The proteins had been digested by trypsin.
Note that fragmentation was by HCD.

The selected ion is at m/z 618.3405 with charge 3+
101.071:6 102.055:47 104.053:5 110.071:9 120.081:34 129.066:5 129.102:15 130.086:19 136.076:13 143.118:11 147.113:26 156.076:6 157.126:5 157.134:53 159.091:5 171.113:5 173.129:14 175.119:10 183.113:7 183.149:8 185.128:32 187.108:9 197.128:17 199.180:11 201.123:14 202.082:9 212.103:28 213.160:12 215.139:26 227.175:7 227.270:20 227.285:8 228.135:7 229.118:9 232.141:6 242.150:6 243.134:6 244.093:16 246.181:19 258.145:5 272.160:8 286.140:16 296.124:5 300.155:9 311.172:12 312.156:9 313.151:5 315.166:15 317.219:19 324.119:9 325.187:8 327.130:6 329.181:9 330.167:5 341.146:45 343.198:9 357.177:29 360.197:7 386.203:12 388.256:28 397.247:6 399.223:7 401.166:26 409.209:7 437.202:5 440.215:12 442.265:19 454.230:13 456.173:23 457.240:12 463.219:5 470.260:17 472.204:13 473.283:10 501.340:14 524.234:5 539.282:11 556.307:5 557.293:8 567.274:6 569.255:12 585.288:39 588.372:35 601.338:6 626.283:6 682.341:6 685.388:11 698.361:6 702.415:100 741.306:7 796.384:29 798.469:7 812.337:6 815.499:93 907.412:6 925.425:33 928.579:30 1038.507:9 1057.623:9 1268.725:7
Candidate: IADGIDPNELLNSLAAVK (near certain)
PTMs: none | Precursor mass error: +3.0 ppm | Matched intensity: 75% | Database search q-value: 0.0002 | Neutral mass: 1852.000 Da | Cleavage: one end was not made by the enzyme
Identified fragments:
Imm-E 102.055
y1-H2O 129.102
y1-NH3 130.086
int. GI-CO 143.118
y1 147.113
a2 157.134
int. GI 171.113
int. SL-CO 173.129
int. SL-H2O 183.113
b2 185.128
int. LL-CO 199.180
int. SL 201.123
int. NS 202.082
int. PN 212.103
int. EL-CO 215.139
int. LL 227.175
int. LN 228.135
int. ID 229.118
int. AAV 242.150
int. EL 243.134
int. NE 244.093
y2 246.181
a3 272.160
int. DGI 286.140
b3 300.155
int. LNS 315.166
y3 317.219
int. DPN 327.130
a4 329.181
int. PNE 341.146
y7-NH3^2 343.198
b4 357.177
int. NSLA 386.203
y4 388.256
int. DGID 401.166
int. IDPN 440.215
a5 442.265
int. PNEL 454.230
int. DPNE 456.173
b5 470.260
y5 501.340
a6 557.293
b6-H2O 567.274
b6 585.288
y6 588.372
b7 682.341
y7-NH3 685.388
y7 702.415
b8 796.384
y8-NH3 798.469
y8 815.499
b9-H2O 907.412
b9 925.425
y9 928.579
b10 1038.507
y10 1057.623
y12 1268.725